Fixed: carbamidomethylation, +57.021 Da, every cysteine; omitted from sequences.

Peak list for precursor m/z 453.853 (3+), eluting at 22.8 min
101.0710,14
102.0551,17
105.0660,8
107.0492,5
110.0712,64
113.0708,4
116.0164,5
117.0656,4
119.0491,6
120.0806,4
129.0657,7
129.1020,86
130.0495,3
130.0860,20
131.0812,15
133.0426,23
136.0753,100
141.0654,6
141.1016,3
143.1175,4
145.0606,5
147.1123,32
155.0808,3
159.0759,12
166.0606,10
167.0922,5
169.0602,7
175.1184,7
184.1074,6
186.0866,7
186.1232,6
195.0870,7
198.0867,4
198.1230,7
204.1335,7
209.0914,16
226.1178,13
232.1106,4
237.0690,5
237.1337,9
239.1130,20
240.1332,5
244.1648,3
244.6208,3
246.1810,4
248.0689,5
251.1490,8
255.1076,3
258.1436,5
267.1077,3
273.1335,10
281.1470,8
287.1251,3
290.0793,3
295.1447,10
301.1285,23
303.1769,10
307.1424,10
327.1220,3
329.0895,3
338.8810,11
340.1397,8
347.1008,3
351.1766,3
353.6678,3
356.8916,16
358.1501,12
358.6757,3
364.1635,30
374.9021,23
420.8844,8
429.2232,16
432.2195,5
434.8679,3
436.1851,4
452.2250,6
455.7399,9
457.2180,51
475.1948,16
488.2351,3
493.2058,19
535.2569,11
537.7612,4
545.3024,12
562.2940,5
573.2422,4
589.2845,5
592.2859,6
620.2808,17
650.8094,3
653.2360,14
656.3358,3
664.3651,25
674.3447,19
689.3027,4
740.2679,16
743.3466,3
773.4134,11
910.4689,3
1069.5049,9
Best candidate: HYGVYSCEGCK
Estimated confidence: very high, 99%
Intensity explained: 53%
Backbone bonds with an ion: 9 of 10
Observed mass: 1358.537 Da
Order taken from the database: H1-Y2
Fragment annotation:
ion	m/z
immonium E	102.0551
immonium H	110.0712
y1-H2O	129.1020
y1-NH3	130.0860
immonium C(cam)	133.0426
immonium Y	136.0753
y1	147.1123
a2	273.1335
b2	301.1285
y2	307.1424
y5 2+	327.1220
int CEG-H2O	329.0895
b3-H2O	340.1397
int CEG	347.1008
b3	358.1501
y3	364.1635
a4	429.2232
b4	457.2180
y4-H2O	475.1948
y4	493.2058
a5	592.2859
b5	620.2808
y5	653.2360
b6-H2O	689.3027
y6	740.2679

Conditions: The specimen is from Homo sapiens. The sample: method: strong cation exchange fractionation; extract: strong cation exchange peptide fraction; fraction: SCX fraction X. The proteins were cleaved with trypsin. Fragmentation = HCD.